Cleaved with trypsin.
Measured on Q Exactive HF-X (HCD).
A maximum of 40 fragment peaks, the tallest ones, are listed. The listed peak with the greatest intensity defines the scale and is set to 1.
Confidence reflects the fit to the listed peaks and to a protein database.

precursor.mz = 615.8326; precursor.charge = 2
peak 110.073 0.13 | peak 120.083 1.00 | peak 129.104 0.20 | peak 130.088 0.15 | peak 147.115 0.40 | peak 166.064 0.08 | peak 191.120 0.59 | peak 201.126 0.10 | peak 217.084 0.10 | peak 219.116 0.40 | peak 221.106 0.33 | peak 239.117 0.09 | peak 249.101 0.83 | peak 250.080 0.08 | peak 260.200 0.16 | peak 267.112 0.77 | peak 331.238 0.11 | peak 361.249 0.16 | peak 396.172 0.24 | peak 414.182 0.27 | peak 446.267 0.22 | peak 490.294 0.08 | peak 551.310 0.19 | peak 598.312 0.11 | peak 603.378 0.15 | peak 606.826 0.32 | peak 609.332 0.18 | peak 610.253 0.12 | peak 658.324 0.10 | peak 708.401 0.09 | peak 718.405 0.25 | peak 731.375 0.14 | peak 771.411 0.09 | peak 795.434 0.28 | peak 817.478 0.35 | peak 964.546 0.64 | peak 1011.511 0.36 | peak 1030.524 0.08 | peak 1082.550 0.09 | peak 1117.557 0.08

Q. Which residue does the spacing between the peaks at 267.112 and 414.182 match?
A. The gap is 147.070, which matches phenylalanine (F), residue mass 147.068.

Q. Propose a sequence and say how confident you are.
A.
#1 EHFVDIETIK [very high]

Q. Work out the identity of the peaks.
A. 110.073 [imm(H)], 120.083 [imm(F)], 129.104 [y1-H2O], 130.088 [y1-NH3], 147.115 [y1], 239.117 [a2], 249.101 [b2-H2O], 260.200 [y2], 267.112 [b2], 361.249 [y3], 396.172 [b3-H2O], 414.182 [b3], 490.294 [y4], 551.310 [y9^2], 603.378 [y5], 606.826 [precursor-H2O^2], 718.405 [y6], 817.478 [y7], 964.546 [y8]

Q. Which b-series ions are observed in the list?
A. b2 and b3.

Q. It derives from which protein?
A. Glycoside hydrolase family 65 protein (KII88_08555, A0AB35G164, Leuconostoc gelidum), residues 127 to 136 (not unique: other genes encoding it, 2).

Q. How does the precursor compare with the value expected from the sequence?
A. The error is +17.4 ppm relative to the theoretical m/z of 615.8219.

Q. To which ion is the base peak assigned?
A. That peak, m/z 120.083, is imm(F): the immonium ion of phenylalanine.